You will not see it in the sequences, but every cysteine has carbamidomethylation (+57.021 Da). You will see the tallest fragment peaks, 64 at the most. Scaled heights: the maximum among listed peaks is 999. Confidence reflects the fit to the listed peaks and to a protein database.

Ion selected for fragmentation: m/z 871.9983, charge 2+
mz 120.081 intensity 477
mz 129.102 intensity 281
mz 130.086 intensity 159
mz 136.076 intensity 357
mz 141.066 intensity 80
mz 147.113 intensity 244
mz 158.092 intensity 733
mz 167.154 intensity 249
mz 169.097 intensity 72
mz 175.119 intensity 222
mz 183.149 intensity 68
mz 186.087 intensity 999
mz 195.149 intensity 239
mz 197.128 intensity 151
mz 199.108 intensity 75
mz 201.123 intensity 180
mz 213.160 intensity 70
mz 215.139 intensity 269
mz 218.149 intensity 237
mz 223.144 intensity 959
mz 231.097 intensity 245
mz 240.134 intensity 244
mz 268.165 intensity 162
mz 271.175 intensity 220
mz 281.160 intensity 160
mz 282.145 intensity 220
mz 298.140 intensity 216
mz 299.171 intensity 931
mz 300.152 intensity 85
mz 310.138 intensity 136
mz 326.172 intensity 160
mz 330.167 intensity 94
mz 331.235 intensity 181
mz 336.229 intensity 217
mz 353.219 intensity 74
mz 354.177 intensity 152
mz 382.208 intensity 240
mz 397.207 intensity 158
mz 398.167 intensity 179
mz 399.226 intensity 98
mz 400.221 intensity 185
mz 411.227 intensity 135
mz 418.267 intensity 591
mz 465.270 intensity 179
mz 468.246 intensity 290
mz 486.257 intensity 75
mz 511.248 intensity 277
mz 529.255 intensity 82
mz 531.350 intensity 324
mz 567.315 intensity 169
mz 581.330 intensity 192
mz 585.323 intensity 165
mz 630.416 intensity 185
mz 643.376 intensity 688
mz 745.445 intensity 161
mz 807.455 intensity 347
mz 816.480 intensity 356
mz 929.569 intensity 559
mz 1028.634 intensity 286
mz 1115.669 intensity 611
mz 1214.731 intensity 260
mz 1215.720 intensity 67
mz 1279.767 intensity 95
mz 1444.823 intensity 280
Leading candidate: NALTEVSVLADVLSIAK (confidence 99%)
Modifications: none; Formula: C77H135N19O26; Error: -0.3 ppm; Cleavages seen: 15 of 16; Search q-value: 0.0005; Residues the ladder does not order: N1-A2
Peak assignments:
147.113 y(1)
218.149 y(2)
331.235 y(3)
418.267 y(4)
531.350 y(5)
630.416 y(6)
745.445 y(7)
816.480 y(8)
929.569 y(9)
1028.634 y(10)
1115.669 y(11)
1214.731 y(12)
1444.823 y(14)
186.087 b(2)
299.171 b(3)
400.221 b(4)
529.255 b(5)
129.102 y(1)-H2O
130.086 y(1)-NH3
201.123 y(2)-NH3
281.160 b(3)-H2O
282.145 b(3)-NH3
382.208 b(4)-H2O
511.248 b(5)-H2O
158.092 a(2)
271.175 a(3)
197.128 internal LT-H2O
213.160 internal VL
215.139 internal LT
231.097 internal TE
330.167 internal TEV
399.226 internal VLAD

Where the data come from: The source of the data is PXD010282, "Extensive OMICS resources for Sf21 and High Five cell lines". The study covers Spodoptera frugiperda and Trichoplusia ni. Recorded for this sample: strain: Sf21; material: cells; extract: tryptic peptides, high pH reversed-phase prefractionated; method: MaxQuant Andromeda peak list, HCD FTMS. Proteins were proteolysed with trypsin. Note that fragments of known charge are reported as if singly charged.